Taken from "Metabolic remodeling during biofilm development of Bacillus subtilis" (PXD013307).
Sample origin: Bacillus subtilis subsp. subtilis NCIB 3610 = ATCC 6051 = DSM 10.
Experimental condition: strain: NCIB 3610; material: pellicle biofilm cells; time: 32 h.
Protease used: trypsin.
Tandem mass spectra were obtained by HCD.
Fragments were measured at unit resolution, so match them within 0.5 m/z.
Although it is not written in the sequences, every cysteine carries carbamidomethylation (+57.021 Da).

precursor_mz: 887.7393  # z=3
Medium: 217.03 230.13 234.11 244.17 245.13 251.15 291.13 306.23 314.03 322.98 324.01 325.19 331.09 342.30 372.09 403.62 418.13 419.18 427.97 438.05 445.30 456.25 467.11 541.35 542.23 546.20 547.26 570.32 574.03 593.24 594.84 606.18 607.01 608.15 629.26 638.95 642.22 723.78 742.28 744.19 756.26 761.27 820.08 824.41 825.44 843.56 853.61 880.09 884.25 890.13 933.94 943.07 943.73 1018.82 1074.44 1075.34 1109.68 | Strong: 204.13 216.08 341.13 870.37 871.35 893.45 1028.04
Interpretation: SQDNYGLVHADLHHGNFNWDHGK
Confidence in the match: 99%
Formula: C117H161N37O36
Monoisotopic mass: 2660.1905 Da
Mass error: +2.1 ppm
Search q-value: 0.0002
Protein match: Amicoumacin kinase (amiN, O34640)
Residues: 195-217
Precursor neutral mass: 2660.196 Da
Order not shown by the fragments: S1-Q2, N4-H9, A10-H14, G15-N16, G22-K23
Peak identities:
204.13: y2
216.08: b2
314.03: b3-NH3
331.09: b3
341.13: y3
456.25: y4
642.22: y5
756.26: y6
761.27: b7-NH3
824.41: y14^2+
880.09: b16^2+
1074.44: y9